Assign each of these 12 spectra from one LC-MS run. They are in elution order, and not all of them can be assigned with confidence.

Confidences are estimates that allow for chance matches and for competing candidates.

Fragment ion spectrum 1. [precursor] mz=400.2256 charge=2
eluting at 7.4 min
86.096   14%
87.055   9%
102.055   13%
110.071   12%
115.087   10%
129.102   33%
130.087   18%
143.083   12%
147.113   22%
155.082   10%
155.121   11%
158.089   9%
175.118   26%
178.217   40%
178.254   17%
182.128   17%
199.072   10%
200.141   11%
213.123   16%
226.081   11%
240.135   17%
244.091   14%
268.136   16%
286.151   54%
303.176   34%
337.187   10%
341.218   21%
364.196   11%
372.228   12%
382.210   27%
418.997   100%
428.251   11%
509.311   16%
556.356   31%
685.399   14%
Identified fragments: no assignments
Rank 1: not identified
Precursor neutral mass: 798.437 Da

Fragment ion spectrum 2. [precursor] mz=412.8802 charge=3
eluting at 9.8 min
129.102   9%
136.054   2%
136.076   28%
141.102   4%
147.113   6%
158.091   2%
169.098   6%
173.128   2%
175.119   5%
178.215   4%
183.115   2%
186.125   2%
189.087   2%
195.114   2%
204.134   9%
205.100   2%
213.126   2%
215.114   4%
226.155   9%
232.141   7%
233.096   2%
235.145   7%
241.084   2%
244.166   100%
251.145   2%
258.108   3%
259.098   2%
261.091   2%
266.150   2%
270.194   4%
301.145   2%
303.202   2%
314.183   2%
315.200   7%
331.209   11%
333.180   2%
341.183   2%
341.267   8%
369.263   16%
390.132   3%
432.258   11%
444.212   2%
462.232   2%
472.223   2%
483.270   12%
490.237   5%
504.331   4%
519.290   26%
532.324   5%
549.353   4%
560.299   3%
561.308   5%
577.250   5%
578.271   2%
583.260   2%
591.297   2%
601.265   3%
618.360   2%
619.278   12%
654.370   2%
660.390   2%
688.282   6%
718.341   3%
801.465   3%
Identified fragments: no assignments
Rank 1: not identified
Precursor neutral mass: 1235.619 Da

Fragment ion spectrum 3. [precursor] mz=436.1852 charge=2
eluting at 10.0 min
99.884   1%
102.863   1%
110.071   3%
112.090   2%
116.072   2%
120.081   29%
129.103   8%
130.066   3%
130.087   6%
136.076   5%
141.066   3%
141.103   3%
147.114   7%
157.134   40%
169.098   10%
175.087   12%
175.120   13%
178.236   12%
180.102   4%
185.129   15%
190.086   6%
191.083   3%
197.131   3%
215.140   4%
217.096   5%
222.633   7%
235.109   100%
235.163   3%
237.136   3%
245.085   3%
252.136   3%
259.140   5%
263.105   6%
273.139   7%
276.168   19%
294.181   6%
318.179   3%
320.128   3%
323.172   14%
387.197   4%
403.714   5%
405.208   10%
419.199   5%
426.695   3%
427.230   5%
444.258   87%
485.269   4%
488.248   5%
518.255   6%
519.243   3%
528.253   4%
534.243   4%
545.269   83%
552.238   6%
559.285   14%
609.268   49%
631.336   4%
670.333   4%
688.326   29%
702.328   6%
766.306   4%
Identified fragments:
- 235.11: a2
- 545.27: y5-CH4SO
- 609.27: y5
- 120.08: F immonium
- 276.17: y2
- 175.12: y1
- 405.21: y3
- 263.11: b2
- 552.24: y4
- 259.14: y2-NH3
- 488.25: y4-CH4SO
- 534.24: y4-H2O
- 387.20: y3-H2O
- 320.13: b3
Rank 1: DFGM(ox)ETR (confidence 80%)
Precursor neutral mass: 870.356 Da

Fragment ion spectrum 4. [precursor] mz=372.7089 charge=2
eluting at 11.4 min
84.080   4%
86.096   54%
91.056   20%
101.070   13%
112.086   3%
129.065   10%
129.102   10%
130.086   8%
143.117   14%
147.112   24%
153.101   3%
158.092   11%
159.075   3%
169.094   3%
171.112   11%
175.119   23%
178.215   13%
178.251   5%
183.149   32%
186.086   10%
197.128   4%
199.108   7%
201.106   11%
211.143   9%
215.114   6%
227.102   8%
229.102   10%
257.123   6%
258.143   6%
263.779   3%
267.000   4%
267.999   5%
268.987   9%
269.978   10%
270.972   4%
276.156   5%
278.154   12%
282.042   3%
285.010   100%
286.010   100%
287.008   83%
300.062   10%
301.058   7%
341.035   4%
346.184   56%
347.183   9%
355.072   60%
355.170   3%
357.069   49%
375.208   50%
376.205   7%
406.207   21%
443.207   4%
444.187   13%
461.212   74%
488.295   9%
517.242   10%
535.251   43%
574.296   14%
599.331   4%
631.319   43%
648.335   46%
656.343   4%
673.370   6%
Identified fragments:
- 86.10: L/I immonium
- 375.21: y3
- 147.11: y1
- 101.07: a2
- 278.15: y2
- 129.07: b2
- 129.10: y1-H2O
- 488.30: y4
- 130.09: y1-NH3
- 673.37: y6
- 257.12: b3
- 599.33: y5-NH3
- 656.34: y6-NH3
- 84.08: K-NH3 immonium
Rank 1: AGQIPMK (confidence 90%)
Calculated mass: 743.4000 Da
Explained intensity: 18%
Precursor neutral mass: 743.403 Da
Residues whose order the peaks leave open: none

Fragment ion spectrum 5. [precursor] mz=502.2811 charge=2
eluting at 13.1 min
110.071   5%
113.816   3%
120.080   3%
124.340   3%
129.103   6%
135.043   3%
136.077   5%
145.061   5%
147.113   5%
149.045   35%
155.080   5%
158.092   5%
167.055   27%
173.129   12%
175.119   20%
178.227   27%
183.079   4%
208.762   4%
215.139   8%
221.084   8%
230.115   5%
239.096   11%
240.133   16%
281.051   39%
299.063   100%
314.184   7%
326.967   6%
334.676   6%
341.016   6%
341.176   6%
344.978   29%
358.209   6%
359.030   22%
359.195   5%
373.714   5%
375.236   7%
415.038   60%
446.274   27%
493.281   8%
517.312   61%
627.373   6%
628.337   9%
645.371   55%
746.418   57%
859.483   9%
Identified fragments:
- 517.31: y5
- 746.42: y7
- 645.37: y6
- 446.27: y4
- 175.12: y1
- 240.13: b3-H2O
- 628.34: y6-NH3
- 215.14: int. LT
- 493.28: prec-H2O++
- 314.18: y6-H2O++
- 375.24: y3
- 358.21: y3-NH3
- 230.12: int. TQ
- 145.06: b2
- 359.20: b4
- 373.71: y7++
- 158.09: y1-NH3
Rank 1: GSLTQAATVR (confidence 99%)
Calculated mass: 1002.5458 Da
Explained intensity: 40%
Precursor neutral mass: 1002.548 Da
Residues whose order the peaks leave open: G1-S2, T8-V9

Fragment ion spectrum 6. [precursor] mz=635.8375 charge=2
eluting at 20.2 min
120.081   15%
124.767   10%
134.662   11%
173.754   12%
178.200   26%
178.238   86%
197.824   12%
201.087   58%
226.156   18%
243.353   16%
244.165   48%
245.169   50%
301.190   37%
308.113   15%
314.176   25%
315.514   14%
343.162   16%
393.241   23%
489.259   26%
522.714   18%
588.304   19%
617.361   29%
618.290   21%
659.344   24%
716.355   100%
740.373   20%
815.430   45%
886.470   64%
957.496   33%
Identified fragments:
- 886.47: y7
- 815.43: y6
- 957.50: y8
- 314.18: b3
- 120.08: F immonium
Rank 1: ELAAAAHFERR (confidence 60%)
Precursor neutral mass: 1269.660 Da

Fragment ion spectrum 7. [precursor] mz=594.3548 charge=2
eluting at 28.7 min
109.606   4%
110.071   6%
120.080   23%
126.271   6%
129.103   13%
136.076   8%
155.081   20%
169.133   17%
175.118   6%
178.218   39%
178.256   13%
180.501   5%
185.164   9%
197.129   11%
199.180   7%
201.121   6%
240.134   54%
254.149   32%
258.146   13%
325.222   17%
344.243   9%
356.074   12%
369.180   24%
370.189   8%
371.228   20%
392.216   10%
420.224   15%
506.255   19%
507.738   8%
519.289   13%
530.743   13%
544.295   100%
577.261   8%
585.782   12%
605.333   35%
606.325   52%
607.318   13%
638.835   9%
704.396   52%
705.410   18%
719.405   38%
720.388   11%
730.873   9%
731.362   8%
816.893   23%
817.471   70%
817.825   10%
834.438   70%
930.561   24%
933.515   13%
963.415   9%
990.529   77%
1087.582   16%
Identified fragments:
- 817.47: y8
- 240.13: b3-H2O
- 704.40: y7
- 605.33: y6
- 930.56: y9
- 371.23: b4
- 506.26: y5
- 258.15: b3
- 129.10: y1-H2O
- 392.22: y4
Rank 1: GTVIIVVNTGSK (confidence 98%)
Calculated mass: 1186.6921 Da
Explained intensity: 27%
Precursor neutral mass: 1186.695 Da
Residues whose order the peaks leave open: G1-V3, T9-K12
Probably co-isolated: VPGVDLSVASSR, charge 2, m/z 593.83; its peaks: y1 175.12, b2 197.13, b3 254.15, y4 420.22, y5 519.29, y6 606.33, y7 719.41, y8 834.44, y10 990.53, y11 1087.58

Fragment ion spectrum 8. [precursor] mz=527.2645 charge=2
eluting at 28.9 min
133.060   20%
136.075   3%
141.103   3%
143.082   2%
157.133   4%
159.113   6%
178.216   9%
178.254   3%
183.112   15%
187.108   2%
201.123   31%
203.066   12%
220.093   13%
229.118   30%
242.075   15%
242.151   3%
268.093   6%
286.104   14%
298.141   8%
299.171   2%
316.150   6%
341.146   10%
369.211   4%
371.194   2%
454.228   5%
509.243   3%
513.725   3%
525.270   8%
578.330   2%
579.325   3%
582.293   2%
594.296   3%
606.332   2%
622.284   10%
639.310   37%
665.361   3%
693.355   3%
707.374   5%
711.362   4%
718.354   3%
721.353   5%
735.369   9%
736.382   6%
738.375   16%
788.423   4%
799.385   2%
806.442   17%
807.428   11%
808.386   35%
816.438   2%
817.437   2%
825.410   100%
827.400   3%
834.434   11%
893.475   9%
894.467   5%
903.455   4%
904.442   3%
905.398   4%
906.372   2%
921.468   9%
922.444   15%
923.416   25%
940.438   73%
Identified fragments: no assignments
Rank 1: unknown
Precursor neutral mass: 1052.514 Da

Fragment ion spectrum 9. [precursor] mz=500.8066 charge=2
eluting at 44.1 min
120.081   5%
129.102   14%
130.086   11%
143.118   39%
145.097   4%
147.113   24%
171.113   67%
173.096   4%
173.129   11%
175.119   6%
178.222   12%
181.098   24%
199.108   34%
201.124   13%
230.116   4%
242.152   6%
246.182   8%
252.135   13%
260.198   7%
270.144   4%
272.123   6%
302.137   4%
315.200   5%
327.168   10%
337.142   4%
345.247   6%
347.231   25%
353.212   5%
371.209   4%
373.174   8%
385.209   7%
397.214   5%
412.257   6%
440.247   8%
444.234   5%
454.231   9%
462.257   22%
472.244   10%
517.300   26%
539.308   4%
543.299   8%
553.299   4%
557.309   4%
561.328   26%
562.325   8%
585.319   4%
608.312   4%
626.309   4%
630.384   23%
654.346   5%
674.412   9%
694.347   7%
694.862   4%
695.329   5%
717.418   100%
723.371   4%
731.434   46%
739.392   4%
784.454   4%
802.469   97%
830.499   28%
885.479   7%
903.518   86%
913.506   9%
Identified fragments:
- 717.42: y7
- 171.11: b2
- 143.12: a2
- 830.50: y8
- 517.30: y5
- 147.11: y1
- 630.38: y6
- 129.10: y1-H2O
- 130.09: y1-NH3
- 246.18: y2
- 373.17: int. SIGD
- 385.21: int. IGDV
- 272.12: int. GDV
- 345.25: y3
Rank 1: GLISIGDVVK (confidence 98%)
Calculated mass: 999.5964 Da
Explained intensity: 37%
Precursor neutral mass: 999.599 Da
Residues whose order the peaks leave open: G1-L2, G6-D7

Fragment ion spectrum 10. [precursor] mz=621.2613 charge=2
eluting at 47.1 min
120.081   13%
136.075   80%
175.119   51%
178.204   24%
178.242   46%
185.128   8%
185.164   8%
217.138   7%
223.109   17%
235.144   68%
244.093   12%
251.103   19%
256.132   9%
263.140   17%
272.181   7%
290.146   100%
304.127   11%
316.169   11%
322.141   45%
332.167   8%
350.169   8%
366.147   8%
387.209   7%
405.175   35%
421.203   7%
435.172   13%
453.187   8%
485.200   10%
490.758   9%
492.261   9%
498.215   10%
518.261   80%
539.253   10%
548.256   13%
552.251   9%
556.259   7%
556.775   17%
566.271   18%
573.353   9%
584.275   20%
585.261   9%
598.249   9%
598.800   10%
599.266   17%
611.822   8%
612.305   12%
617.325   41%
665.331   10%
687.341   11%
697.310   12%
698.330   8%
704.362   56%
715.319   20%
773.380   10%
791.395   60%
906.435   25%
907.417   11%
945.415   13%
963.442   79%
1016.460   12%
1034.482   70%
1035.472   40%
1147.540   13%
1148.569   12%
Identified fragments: no assignments
Rank 1: none found
Precursor neutral mass: 1240.508 Da
Seems to contain ions of: YVSYAMIAGDSSVLDDR, charge 3, m/z 621.29; its peaks: y1 175.12, b2 263.14, y2 290.15, b3 350.17, y3 405.18, y4 518.26, b5 584.28, y5 617.33, y6 704.36, y7 791.40, y9 963.44, y10 1034.48

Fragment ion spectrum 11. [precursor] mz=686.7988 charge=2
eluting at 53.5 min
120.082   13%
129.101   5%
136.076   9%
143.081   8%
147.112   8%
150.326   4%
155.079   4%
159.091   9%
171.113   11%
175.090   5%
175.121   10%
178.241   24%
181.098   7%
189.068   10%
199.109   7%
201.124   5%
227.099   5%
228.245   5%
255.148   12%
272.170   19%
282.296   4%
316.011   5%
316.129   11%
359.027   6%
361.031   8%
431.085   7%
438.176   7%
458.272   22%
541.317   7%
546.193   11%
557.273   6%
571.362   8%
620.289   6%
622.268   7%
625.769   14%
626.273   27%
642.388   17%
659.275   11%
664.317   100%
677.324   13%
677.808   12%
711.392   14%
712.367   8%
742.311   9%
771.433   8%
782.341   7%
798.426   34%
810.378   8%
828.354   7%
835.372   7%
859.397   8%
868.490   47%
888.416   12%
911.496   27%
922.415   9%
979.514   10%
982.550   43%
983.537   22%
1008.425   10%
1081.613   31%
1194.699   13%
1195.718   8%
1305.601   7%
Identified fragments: no assignments
Rank 1: no confident match
Precursor neutral mass: 1371.583 Da

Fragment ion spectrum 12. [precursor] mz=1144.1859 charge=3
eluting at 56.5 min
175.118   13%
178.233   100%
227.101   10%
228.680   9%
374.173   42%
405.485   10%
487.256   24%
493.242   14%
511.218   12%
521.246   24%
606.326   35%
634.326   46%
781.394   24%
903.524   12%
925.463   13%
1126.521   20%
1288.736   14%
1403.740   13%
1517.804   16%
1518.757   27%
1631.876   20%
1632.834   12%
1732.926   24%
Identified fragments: no assignments
Rank 1: unassigned
Precursor neutral mass: 3429.536 Da

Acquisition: Taxonomy: Pyropia haitanensis. The study asks how the intertidal red alga Neoporphyra haitanensis responds at the protein level to desiccation and rehydration cycling. Thalli were air-dried to set relative water contents and then rehydrated. These runs compare fully hydrated thalli with thalli dried to 5% relative water content, using label-free proteomics. Sample conditions: material: thalli; treatment: desiccation to 5% relative water content. Proteins were proteolysed with trypsin. Mass spectrometer Orbitrap Fusion Lumos, fragmentation HCD.